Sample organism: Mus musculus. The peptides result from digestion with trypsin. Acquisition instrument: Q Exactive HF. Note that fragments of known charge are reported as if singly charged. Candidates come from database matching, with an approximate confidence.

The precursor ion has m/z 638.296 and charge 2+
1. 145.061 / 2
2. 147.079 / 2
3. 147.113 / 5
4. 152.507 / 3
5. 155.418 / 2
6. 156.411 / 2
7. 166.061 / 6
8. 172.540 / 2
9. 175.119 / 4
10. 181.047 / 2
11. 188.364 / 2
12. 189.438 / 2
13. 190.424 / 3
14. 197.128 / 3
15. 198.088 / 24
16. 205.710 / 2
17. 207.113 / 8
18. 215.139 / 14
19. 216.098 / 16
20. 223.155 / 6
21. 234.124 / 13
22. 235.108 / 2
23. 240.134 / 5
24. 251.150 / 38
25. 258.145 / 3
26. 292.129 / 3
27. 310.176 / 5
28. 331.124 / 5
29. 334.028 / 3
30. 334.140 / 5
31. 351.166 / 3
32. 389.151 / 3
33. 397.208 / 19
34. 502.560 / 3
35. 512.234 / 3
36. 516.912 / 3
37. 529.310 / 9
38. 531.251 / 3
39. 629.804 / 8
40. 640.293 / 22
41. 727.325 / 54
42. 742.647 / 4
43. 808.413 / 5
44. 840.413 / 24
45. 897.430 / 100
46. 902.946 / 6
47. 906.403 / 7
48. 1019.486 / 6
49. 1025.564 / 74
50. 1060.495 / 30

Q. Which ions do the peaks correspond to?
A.
y1 +K	147.113
y2 +Y	310.176
y3 +S	397.208
y4 +D	512.234
y6 +GA	640.293
y7 +S	727.325
y8 +L	840.413
y9 +G	897.430
y10 +Y	1060.495
b2 +GS	145.061
b3 +A	216.098
b3-H2O	198.088
b6-H2O	531.251
AY-CO internal	207.113
AY internal	235.108
GLS-H2O internal	240.134
GLS internal	258.145
AYG internal	292.129
SGAD internal	331.124

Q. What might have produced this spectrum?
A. GSAYGLSGADSYK
Certainty: 0.99

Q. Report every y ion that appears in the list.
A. y1, y2, y3, y4, y6, y7, y8, y9 and y10.

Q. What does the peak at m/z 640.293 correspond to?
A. At m/z 640.293: y6, corresponding to the last 6 residues (GADSYK), charge 1+.